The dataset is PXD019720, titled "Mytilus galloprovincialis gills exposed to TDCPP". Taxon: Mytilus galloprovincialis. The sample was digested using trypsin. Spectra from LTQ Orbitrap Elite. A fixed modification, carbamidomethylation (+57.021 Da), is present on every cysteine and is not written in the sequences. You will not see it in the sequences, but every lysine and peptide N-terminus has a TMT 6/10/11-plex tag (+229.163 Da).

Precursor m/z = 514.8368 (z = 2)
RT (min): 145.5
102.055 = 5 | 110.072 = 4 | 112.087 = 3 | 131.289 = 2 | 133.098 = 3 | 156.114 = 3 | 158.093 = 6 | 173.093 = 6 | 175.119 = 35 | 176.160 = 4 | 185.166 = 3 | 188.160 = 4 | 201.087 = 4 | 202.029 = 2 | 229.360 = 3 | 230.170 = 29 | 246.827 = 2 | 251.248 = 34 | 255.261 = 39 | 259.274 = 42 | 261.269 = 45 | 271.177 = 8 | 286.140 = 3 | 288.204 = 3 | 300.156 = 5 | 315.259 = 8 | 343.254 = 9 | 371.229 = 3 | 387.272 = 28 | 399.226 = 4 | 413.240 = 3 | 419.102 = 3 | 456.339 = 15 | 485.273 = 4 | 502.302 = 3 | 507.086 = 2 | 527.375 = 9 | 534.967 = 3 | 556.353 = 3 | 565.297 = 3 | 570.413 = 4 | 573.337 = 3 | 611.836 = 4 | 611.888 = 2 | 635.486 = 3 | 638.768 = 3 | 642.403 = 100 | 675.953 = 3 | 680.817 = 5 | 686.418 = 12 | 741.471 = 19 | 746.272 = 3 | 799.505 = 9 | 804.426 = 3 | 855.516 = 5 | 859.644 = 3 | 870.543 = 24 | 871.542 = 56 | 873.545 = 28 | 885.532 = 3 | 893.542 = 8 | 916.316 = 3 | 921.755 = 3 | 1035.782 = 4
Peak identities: 175.119 -> y1 +R, 288.204 -> y2 +L, 387.272 -> y3 +V, 502.302 -> y4 +D, 573.337 -> y5 +A, 686.418 -> y6 +L, 343.254 -> b1 +L, 456.339 -> b2 +L, 527.375 -> b3 +A, 642.403 -> b4 +D, 741.471 -> b5 +V, 158.093 -> y1-NH3, 271.177 -> y2-NH3, 485.273 -> y4-NH3, 315.259 -> a1, 286.140 -> internal ADV, 300.156 -> internal LAD, 399.226 -> internal LADV, 112.087 -> imm. R-NH3, 230.170 -> whole tag
Proposed peptide: LLADVLR 0.98
Mods: only the fixed ones
Elemental formula: C44[13C]4H86N11[15N]O12
Precursor error: -0.2 ppm
Explained intensity: 43%
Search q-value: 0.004